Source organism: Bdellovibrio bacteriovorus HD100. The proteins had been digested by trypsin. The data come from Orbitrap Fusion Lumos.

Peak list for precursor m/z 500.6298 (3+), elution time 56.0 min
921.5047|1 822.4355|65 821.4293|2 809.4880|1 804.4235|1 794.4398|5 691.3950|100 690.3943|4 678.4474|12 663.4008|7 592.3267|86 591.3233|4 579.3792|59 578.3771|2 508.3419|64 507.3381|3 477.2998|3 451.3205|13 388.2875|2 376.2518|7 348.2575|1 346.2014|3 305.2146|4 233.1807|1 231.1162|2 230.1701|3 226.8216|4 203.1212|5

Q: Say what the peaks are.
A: y_1 +K[TMTpro] (451.3205) | y_2 +G (508.3419) | y_3 +A (579.3792) | y_4 +V (678.4474) | y_5 +M (809.4880) | b_1 +[TMTpro]-A (376.2518) | b_2 +T (477.2998) | b_3 +D (592.3267) | b_4 +V (691.3950) | b_5 +M (822.4355) | b_6 +V (921.5047) | b_5-H2O (804.4235) | a_1 (348.2575) | a_4 (663.4008) | a_5 (794.4398) | int VM-CO (203.1212) | int VM (231.1162) | cleaved tag (305.2146)

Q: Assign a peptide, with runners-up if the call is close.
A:
  [TMTpro]-ATDVMVAGK[TMTpro] (confidence 99%)

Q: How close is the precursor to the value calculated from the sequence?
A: The theoretical value, m/z 500.6298, yields a relative error of +0.1 ppm.

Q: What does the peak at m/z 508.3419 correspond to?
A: Peak m/z 508.3419 -> y_2: the last 2 residues (GK), charge 1+.

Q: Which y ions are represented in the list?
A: y1, y2, y3, y4 and y5.

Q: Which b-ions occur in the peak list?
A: b1, b2, b3, b4, b5 and b6.